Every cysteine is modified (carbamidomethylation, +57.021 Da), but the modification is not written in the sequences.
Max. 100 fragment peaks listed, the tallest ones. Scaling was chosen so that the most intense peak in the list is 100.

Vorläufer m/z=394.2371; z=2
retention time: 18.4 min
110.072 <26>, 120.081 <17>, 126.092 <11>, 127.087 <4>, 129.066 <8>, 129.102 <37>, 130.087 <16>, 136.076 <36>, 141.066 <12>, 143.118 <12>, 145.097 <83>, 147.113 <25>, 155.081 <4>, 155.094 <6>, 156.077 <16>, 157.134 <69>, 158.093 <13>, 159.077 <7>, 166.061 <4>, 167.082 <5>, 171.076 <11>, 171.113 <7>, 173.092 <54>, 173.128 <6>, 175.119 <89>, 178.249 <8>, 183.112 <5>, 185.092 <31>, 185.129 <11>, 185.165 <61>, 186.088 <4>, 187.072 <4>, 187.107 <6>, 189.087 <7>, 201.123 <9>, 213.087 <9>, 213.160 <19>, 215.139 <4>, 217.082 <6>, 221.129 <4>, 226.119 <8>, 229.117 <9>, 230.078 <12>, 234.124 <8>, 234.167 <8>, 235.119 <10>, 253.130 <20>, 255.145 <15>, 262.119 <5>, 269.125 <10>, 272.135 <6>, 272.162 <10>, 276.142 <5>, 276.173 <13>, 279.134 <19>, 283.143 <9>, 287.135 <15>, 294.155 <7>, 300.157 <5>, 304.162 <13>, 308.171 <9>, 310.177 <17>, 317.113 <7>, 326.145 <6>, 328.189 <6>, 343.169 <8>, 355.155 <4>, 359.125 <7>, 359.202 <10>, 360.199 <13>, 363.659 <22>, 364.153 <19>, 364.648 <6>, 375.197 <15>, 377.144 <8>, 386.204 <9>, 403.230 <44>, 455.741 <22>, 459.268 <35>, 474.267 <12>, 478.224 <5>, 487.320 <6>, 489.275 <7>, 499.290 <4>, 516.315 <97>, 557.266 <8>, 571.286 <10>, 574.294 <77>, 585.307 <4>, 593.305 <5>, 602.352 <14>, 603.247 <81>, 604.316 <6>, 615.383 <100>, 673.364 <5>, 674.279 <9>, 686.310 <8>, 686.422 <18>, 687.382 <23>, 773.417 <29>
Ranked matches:
1) TAVLVER (very high)
Modifications: none | Theoretical neutral mass: 786.4600 Da | Mass error: -0.4 ppm | Share of listed intensity explained: 31% | Bonds covered: 6 of 6 | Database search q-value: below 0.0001 | Observed mass: 786.460 Da | Order taken from the database: none
Ion assignments: 615.383: y_5, 516.315: y_4, 175.119: y_1, 145.097: a_2, 173.092: b_2, 403.230: y_3, 686.422: y_6, 287.135: y_2-NH3, 304.162: y_2, 158.093: y_1-NH3, 272.162: b_3, 386.204: y_3-NH3, 499.290: y_4-NH3, 155.081: b_2-H2O
Another precursor seems to contribute: VLDVANR, charge 2, m/z 393.73; its peaks: 213.160: b_2, 328.189: b_3, 360.199: y_3, 459.268: y_4, 574.294: y_5, 687.382: y_6

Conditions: This sample is of Moorella thermoacetica ATCC 39073 origin. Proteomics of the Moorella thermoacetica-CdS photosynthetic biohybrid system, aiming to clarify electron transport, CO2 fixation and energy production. Sample details: strain: ATCC 39073. The digesting enzyme was trypsin. Tandem mass spectra were obtained on Orbitrap Fusion Lumos by means of HCD fragmentation.